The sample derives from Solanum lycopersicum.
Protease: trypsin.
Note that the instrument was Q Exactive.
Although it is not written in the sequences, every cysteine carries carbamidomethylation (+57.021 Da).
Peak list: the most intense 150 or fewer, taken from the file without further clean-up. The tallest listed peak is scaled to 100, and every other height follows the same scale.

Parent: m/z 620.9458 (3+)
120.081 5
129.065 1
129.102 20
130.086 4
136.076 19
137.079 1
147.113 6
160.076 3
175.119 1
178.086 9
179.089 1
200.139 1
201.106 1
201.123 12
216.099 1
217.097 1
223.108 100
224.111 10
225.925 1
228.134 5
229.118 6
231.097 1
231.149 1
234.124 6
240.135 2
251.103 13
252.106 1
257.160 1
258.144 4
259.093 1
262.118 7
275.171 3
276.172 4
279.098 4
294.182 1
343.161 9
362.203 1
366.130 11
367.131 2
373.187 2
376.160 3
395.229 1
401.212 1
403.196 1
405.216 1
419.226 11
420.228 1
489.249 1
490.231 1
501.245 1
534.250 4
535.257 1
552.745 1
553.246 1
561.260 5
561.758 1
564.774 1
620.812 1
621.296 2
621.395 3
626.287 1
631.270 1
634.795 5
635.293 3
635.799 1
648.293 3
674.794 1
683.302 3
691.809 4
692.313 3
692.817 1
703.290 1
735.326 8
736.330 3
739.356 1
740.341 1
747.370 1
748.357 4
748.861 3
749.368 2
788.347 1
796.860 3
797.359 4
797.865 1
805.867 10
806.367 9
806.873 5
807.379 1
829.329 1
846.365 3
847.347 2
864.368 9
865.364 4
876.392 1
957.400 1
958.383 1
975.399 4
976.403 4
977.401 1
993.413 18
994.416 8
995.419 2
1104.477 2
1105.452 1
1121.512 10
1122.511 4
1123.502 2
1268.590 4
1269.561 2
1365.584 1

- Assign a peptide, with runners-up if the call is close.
  SYDLNFKEESNDGSQK
Confidence in the match: almost certain, 99%

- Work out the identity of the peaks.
  immonium F = 120.081, y1-H2O+ = 129.102, y1-NH3+ = 130.086, immonium Y = 136.076, immonium Y 13C = 137.079, y1+ = 147.113, int LN-CO = 200.139, int DL-CO = 201.123, int SQ = 216.099, a2+ = 223.108, a2+ 13C = 224.111, int LN = 228.134, int DL = 229.118, int EE-CO = 231.097, int NF-CO = 234.124, b2+ = 251.103, b2+ 13C = 252.106, y2-H2O+ = 257.160, y2-NH3+ = 258.144, int EE = 259.093, int NF = 262.118, y2+ = 275.171, int FK = 276.172, int YD = 279.098, int DLN = 343.161, y3+ = 362.203, b3+ = 366.130, b3+ 13C = 367.131, y4-H2O+ = 401.212, int FKE = 405.216, y4+ = 419.226, y4+ 13C = 420.228, b8-H2O++ = 490.231, y5+ = 534.250, y5+ 13C = 535.257, y10-NH3++ = 552.745, y10-NH3++ 13C = 553.246, y10++ = 561.260, y10++ 13C = 561.758, y11-NH3++ = 626.287, y6-NH3+ = 631.270, y11++ = 634.795, y11++ 13C = 635.293, y11++ 13C2 = 635.799, y6+ = 648.293, y12-NH3++ = 683.302, y12++ = 691.809, y12++ 13C = 692.313, y12++ 13C2 = 692.817, y7+ = 735.326, y7+ 13C = 736.330, y13-H2O++ = 739.356, y13++ = 748.357, y13++ 13C = 748.861, y13++ 13C2 = 749.368, y14-H2O++ = 796.860, y14-NH3++ = 797.359, y14-NH3++ 13C = 797.865, y14++ = 805.867, y14++ 13C = 806.367, y14++ 13C2 = 806.873, y14++ 13C3 = 807.379, y8-H2O+ = 846.365, y8-NH3+ = 847.347, y8+ = 864.368, y8+ 13C = 865.364, y9-H2O+ = 975.399, y9-H2O+ 13C = 976.403, y9-H2O+ 13C2 = 977.401, y9+ = 993.413, y9+ 13C = 994.416, y9+ 13C2 = 995.419, y10-NH3+ = 1104.477, y10+ = 1121.512, y10+ 13C = 1122.511, y11+ = 1268.590, y12-NH3+ = 1365.584

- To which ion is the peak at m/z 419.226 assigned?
  m/z 419.226 is assigned as y4+, that is, the last 4 residues (GSQK), charge 1+.